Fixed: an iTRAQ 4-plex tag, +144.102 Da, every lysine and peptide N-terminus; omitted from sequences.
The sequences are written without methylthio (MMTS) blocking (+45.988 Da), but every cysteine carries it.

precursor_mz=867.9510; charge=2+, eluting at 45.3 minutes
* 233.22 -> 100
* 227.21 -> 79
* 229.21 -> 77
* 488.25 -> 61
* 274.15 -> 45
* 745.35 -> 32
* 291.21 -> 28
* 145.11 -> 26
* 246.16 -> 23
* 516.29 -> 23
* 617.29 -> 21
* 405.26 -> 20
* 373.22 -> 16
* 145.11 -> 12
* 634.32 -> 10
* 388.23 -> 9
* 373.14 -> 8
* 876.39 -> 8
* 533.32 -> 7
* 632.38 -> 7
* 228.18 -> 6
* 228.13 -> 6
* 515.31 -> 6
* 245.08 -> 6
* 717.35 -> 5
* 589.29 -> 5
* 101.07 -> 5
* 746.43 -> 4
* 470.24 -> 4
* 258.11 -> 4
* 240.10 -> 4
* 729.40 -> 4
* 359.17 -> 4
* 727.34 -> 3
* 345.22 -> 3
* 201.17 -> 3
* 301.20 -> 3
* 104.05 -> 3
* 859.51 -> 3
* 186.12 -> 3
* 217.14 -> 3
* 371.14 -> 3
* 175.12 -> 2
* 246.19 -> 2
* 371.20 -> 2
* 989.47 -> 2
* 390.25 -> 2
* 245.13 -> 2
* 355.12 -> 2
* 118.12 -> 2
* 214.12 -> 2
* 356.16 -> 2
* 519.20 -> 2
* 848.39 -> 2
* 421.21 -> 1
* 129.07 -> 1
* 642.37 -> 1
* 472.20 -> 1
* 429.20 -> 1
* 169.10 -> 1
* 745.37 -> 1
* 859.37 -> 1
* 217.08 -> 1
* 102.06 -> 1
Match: EVDEQMLNVQNK
How sure: 0.99
Other possibilities: n/a
PTMs: only the fixed ones
Chemical formula: C67[13C]6H123N19[15N]2O25S
Calculated monoisotopic mass: 1733.8862 Da
Precursor mass error: +0.7 ppm
Share of listed intensity explained: 57%
Cleavages seen: 11 of 11
Measured neutral mass: 1733.887 Da
Peak assignments:
291.21: y1+ +K
405.26: y2+ +N
533.32: y3+ +Q
632.38: y4+ +V
746.43: y5+ +N
859.51: y6+ +L
274.15: b1+ +E
373.22: b2+ +V
488.25: b3+ +D
617.29: b4+ +E
745.35: b5+ +Q
876.39: b6+ +M
989.47: b7+ +L
388.23: y2-NH3+
515.31: y3-H2O+
516.29: y3-NH3+
729.40: y5-NH3+
470.24: b3-H2O+
727.34: b5-H2O+
859.37: b6-NH3+
246.16: a1+
345.22: a2+
589.29: a4+
717.35: a5+
848.39: a6+
186.12: int NV-CO
214.12: int NV
217.08: int DE-CO
217.14: int ML-CO
228.13: int LN
240.10: int EQ-H2O
245.08: int DE
245.13: int ML
258.11: int EQ
355.12: int DEQ-H2O
359.17: int MLN
373.14: int DEQ
472.20: int VDEQ
101.07: immonium Q
102.06: immonium E
104.05: immonium M
145.11: cleaved tag

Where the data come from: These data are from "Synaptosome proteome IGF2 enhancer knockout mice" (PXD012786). Species of origin: Mus musculus. Sample details: strain: 129S1 background; material: striatal synaptosomes; itraq channels: wild type and Igf2 enhancer knockout striatum pools. enzyme=trypsin. Spectrometer: Q Exactive.